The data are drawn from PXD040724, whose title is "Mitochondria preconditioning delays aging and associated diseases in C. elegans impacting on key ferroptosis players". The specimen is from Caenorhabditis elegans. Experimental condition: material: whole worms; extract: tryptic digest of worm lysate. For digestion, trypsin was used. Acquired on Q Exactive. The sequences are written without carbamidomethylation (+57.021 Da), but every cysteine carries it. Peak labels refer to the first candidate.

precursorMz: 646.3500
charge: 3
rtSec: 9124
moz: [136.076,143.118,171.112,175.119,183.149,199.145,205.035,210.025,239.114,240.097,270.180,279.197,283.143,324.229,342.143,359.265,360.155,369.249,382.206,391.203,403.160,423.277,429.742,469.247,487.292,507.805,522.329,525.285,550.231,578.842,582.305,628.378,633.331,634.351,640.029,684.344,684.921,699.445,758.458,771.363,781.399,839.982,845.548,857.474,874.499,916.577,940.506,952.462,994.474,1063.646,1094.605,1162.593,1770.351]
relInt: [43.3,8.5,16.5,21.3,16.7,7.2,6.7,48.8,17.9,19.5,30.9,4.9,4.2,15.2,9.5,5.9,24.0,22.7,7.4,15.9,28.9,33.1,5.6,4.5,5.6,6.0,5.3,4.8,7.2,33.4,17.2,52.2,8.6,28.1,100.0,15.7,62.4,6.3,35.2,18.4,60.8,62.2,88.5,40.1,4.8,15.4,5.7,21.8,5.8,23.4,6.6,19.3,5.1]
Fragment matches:
m/z 175.119: y1
m/z 684.344: y6
m/z 781.399: y7
m/z 391.203: y7++
m/z 952.462: y9
m/z 1162.593: y11
m/z 940.506: y18++
m/z 171.112: b2
m/z 270.180: b3
m/z 369.249: b4
m/z 143.118: a2
m/z 382.206: internal-PLGN
m/z 136.076: immonium Y
Possible sequences:
  GIVVVGYSPLGNPGSAFFR	almost certain, 99%
PTMs: none | Error: +3.9 ppm | Intensity explained: 24% | Cleavages seen: 9 of 18 | Species: Caenorhabditis elegans | Neutral mass: 1936.028 Da